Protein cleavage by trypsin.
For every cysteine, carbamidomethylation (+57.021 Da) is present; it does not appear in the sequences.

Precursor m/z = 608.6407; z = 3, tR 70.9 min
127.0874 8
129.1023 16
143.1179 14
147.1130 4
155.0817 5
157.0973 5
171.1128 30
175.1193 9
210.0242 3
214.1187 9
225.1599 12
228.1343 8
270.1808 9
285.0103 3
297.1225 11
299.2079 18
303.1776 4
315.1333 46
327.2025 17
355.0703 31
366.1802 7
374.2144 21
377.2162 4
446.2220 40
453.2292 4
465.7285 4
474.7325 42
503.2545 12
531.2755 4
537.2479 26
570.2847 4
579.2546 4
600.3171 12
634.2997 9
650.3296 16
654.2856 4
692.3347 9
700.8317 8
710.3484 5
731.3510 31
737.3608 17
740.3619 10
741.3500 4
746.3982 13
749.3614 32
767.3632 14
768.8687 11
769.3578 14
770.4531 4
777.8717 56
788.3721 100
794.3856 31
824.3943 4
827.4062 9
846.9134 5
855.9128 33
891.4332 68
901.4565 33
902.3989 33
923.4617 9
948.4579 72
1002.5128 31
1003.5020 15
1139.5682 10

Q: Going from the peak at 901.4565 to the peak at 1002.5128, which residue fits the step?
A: Gap: 101.0563 | Match: threonine (T) | Residue mass: 101.0477

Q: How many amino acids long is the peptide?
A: 19 residues in total.

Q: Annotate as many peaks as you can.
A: 788.3721 is y8+ | 777.8717 is y16++ | 855.9128 is y18++ | 901.4565 is y9+ | 749.3614 is y15++ | 731.3510 is y7+ | 1002.5128 is y10+ | 171.1128 is b2+ | 374.2144 is y4+ | 299.2079 is a4+ | 327.2025 is b4+ | 769.3578 is y16-NH3++ | 143.1179 is a2+ | 503.2545 is y5+ | 768.8687 is y16-H2O++ | 1139.5682 is y11+ | 740.3619 is y15-H2O++ | 827.4062 is y17++ | 634.2997 is y6+ | 175.1193 is y1+ | 214.1187 is int. GVG | 270.1808 is b3+ | 923.4617 is b10+ | 127.0874 is int. GP-CO | 700.8317 is y14++ | 366.1802 is y7++ | 155.0817 is int. GP | 846.9134 is y18-H2O++ | 570.2847 is y11++ | 453.2292 is b10-H2O++ | 303.1776 is y3+

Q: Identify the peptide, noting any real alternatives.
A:
- IGVGPSSSHTIGPMEAGAR: confident, 99%
Likely also present: VGIGPGSICTTR (2+, m/z 609.32): 157.0973 is b2+ | 377.2162 is y3+ | 537.2479 is y4+ | 650.3296 is y5+ | 737.3608 is y6+ | 794.3856 is y7+ | 891.4332 is y8+ | 948.4579 is y9+